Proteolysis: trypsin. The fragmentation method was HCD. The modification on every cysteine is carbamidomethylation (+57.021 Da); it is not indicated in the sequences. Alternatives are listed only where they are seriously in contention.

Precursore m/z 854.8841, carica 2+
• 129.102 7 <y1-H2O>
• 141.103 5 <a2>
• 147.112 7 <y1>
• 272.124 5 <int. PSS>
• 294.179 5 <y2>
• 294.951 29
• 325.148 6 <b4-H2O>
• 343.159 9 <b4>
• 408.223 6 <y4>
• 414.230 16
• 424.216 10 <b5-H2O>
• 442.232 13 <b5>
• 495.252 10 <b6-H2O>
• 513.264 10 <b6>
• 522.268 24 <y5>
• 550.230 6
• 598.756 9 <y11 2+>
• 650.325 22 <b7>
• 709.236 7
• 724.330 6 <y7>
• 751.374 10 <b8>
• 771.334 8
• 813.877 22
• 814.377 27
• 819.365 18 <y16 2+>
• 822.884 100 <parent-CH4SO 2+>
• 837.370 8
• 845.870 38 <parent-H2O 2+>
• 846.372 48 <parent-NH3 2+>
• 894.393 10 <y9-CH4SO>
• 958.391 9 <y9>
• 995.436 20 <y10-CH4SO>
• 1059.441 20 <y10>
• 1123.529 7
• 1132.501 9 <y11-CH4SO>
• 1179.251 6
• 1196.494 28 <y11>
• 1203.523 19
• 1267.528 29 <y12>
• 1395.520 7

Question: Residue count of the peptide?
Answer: 17 residues in total.

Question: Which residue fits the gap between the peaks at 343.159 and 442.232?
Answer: It works out to 99.073, which fits valine (V) (residue mass 99.068).

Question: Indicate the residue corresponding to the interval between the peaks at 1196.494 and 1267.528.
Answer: Observed difference: 71.034. Matching residue: alanine (A). Residue mass: 71.037.

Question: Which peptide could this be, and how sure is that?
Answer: APSSVAHTSM(ox)SDNGGFK, probability 99%

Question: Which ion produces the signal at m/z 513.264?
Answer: That peak, m/z 513.264, is b6: the first 6 residues (APSSVA), charge 1+.

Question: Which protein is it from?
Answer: U5 small nuclear ribonucleoprotein TSSC4 (TSSC4, Q9Y5U2), residues 107 to 123.

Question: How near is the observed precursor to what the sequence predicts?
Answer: Using the theoretical m/z of 854.8834, one obtains an error of +0.8 ppm.

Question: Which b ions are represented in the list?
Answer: b4, b5, b6, b7 and b8.